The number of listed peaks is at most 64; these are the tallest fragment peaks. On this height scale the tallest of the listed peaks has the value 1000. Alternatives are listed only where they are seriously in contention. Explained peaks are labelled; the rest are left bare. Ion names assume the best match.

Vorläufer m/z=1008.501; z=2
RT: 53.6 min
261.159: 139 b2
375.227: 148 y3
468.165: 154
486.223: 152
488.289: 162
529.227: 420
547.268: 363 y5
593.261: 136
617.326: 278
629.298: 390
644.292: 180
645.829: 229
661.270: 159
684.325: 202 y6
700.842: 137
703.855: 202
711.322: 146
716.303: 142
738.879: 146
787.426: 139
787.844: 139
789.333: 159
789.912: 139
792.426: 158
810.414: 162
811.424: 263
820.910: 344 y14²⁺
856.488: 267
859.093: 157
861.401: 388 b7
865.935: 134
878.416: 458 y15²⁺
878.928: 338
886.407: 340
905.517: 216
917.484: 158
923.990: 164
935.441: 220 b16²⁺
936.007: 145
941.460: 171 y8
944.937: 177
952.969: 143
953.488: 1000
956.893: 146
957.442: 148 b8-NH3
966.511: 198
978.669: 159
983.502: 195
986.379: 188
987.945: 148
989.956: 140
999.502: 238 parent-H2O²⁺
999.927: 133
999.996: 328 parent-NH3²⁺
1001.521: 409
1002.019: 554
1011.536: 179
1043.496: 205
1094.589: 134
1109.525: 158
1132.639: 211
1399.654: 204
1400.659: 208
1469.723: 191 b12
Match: IFDQVEEITKEHGDEVK
Probability correct: 99%
Mods: none; Calculated monoisotopic mass: 2014.9848 Da; Intensity explained: 23%; Backbone bonds with an ion: 8 of 16; Stretches of unproven order: I1-F2, Q4-E7, I8-T9, K10-E11, G13-D14, E15-V16

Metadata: Species: Adineta vaga. The peptides result from digestion with trypsin. Run on timsTOF Pro.